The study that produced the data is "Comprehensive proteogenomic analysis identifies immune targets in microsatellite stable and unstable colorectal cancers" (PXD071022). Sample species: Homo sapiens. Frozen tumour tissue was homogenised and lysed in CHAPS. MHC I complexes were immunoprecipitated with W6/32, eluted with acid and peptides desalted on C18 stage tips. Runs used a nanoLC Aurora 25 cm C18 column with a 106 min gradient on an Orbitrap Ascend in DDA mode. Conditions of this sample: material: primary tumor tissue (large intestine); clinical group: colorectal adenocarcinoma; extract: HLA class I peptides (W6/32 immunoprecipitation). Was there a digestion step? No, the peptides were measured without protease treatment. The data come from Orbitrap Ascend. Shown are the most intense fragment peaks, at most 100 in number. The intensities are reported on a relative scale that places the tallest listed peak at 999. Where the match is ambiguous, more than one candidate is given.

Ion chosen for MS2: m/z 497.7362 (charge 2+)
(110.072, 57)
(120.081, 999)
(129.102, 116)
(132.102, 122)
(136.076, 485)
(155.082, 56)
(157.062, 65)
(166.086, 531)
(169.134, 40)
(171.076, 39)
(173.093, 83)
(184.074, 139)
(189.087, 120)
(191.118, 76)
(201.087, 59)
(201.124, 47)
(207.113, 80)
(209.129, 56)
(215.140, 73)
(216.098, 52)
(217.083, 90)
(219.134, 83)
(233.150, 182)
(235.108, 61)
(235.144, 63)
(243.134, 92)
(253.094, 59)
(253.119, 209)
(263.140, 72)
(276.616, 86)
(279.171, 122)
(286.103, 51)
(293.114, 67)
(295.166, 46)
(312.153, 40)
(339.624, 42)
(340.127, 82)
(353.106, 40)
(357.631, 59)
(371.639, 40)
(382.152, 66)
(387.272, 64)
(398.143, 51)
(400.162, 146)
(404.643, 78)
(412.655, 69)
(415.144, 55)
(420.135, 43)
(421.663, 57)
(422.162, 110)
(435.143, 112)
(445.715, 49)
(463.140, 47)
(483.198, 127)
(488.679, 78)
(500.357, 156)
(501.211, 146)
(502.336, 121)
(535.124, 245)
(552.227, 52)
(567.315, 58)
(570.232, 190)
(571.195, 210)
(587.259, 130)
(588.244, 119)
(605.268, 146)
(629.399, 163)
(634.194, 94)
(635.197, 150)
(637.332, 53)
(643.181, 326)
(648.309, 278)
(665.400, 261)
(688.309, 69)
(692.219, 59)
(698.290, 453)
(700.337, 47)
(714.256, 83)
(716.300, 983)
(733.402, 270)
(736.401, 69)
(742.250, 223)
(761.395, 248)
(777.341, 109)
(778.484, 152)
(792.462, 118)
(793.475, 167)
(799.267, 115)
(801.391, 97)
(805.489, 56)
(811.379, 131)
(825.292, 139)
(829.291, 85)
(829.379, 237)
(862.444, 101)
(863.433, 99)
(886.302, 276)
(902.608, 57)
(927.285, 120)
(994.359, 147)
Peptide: HDFTSQIF
Est. probability: 99%
Modifications: none
Chemical formula: C46H63N11O14
Calculated mass: 993.4556 Da
Mass error: +2.3 ppm
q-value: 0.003
Assigned peaks: 166.086 (y1 +F), 279.171 (y2 +I), 253.094 (b2 +HD), 400.162 (b3 +F), 501.211 (b4 +T), 588.244 (b5 +S), 716.300 (b6 +Q), 829.379 (b7 +I), 382.152 (b3-H2O), 483.198 (b4-H2O), 570.232 (b5-H2O), 698.290 (b6-H2O), 811.379 (b7-H2O), 688.309 (a6), 801.391 (a7), 110.072 (imm(H)), 120.081 (imm(F))
Further peaks fit a co-eluting peptide: SDYEIVRL, charge 2, m/z 497.77; its peaks: 132.102 (y1), 387.272 (y3), 500.357 (y4), 629.399 (y5), 792.462 (y6), 863.433 (b7)